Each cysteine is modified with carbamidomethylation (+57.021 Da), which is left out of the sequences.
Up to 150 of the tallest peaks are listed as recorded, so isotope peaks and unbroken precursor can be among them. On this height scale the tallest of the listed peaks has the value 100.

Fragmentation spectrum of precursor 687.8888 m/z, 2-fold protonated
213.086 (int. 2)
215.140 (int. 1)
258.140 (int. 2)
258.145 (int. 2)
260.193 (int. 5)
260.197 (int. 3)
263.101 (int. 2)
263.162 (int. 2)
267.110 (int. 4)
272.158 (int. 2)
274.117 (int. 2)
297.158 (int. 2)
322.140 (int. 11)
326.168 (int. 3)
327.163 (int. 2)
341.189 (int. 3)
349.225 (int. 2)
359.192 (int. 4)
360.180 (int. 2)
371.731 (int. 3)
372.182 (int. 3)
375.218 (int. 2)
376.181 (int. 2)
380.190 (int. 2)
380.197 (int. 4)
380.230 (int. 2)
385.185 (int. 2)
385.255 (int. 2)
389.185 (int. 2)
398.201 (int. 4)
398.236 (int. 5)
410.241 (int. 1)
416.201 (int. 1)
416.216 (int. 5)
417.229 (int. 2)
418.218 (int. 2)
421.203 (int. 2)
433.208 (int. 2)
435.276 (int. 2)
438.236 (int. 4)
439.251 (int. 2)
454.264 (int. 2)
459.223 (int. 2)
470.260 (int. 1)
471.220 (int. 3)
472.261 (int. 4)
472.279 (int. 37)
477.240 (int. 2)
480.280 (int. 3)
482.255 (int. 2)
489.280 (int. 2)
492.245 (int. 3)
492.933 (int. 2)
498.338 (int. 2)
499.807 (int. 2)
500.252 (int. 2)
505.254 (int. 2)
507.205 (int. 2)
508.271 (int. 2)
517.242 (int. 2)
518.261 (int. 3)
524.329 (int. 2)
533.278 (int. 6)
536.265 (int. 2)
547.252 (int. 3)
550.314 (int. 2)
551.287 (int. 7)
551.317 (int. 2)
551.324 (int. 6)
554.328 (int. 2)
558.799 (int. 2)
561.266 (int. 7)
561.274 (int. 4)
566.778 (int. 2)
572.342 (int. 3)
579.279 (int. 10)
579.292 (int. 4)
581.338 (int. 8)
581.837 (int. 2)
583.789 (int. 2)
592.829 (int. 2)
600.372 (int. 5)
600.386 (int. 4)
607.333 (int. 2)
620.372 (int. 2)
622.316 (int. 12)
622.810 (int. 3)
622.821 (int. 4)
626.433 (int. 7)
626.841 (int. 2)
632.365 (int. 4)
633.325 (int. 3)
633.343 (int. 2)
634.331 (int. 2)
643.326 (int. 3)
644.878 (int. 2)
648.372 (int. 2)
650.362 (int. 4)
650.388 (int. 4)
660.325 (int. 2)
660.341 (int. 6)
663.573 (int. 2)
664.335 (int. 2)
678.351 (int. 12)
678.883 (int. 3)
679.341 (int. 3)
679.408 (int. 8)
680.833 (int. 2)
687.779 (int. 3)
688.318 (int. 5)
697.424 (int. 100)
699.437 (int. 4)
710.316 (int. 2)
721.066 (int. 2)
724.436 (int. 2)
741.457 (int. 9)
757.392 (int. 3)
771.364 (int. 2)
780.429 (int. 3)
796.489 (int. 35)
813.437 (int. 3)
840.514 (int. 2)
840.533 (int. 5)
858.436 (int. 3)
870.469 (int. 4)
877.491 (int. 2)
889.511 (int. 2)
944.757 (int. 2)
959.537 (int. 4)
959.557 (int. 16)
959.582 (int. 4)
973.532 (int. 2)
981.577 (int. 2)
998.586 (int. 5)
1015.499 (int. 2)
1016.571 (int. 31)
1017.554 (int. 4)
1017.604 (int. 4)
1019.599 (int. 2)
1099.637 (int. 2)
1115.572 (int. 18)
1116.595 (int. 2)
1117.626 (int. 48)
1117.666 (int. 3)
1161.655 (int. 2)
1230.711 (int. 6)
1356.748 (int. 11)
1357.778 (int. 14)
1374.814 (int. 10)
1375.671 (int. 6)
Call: SGLTGYVPKPDLK
Confidence: 99%
Formula: C63H103N15O19; Monoisotopic mass: 1373.7555 Da; Precursor error: +5.5 ppm; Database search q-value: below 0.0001; Order not shown by the fragments: S1-G2, L12-K13
Ion assignments:
int(PD) 213.09
b(3) 258.15
y(2) 260.20
int(GLT) 272.16
int(TGY) 322.14
b(4) 359.19
y(3) 375.22
b(5)-H2O 398.20
b(5) 416.22
int(PKPD) 438.24
y(4)-H2O 454.26
y(4) 472.28
y(8)(2+) 480.28
y(10)-H2O(2+) 550.31
a(6) 551.29
int(PKPDL) 551.32
b(6)-H2O 561.27
b(6) 579.28
y(5) 600.37
b(7)-H2O 660.34
b(7) 678.35
precursor-H2O(2+) 678.88
y(6)-H2O 679.41
y(6) 697.42
b(8)-H2O 757.39
y(7) 796.49
y(8) 959.56
y(9) 1016.57
b(11) 1115.57
y(10) 1117.63
y(11) 1230.71
Probably mixed in: LTYGTVDKLPIR [z=2] - b(2) 215.14, y(3) 385.26, y(4) 498.34, y(5) 626.43, y(6) 741.46, y(7) 840.53

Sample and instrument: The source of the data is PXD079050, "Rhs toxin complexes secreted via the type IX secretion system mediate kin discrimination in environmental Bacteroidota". The analysed material came from Chryseobacterium nematophagum. Conditions of this sample: material: culture supernatant (secreted proteins); time: overnight culture; extract: TCA precipitation. The proteins had been digested by trypsin. The instrument in this experiment was timsTOF HT.